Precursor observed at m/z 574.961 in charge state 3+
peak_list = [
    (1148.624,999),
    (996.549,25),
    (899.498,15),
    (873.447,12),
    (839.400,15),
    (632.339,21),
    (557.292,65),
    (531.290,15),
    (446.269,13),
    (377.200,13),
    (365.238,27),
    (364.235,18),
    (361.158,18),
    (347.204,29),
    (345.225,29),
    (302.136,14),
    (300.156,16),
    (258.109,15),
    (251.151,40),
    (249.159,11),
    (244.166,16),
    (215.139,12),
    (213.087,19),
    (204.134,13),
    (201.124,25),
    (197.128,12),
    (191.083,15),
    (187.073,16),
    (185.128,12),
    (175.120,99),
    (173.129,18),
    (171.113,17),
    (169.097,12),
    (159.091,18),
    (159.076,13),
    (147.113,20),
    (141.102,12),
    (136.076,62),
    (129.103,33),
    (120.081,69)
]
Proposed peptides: {"ADLYYTPPAVADASLR": "90%"}
Mods: none | Elemental formula: C78H119N19O25 | Bond coverage: 7 of 15 | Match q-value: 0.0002 | Observed mass: 1721.861 Da | Order not fixed by the main ion series: A1-D2, Y4-T6, P8-V10, A11-D12, A13-L15
Peaks accounted for: y1 (175.12); Imm-Y (136.08); y10 (996.55); y6 (632.34); b2 (187.07); b3 (300.16); y9 (899.50); y4 (446.27); a2 (159.08)

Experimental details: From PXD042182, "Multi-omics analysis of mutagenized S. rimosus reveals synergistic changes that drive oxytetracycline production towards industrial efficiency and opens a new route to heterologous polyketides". The sample was sourced from Streptomyces rimosus subsp. rimosus. Conditions of this sample: material: cells. Proteolytic enzyme: trypsin. For these measurements the instrument was Q Exactive HF. Where isotope peaks gave a fragment's charge, it was converted to its singly charged m/z.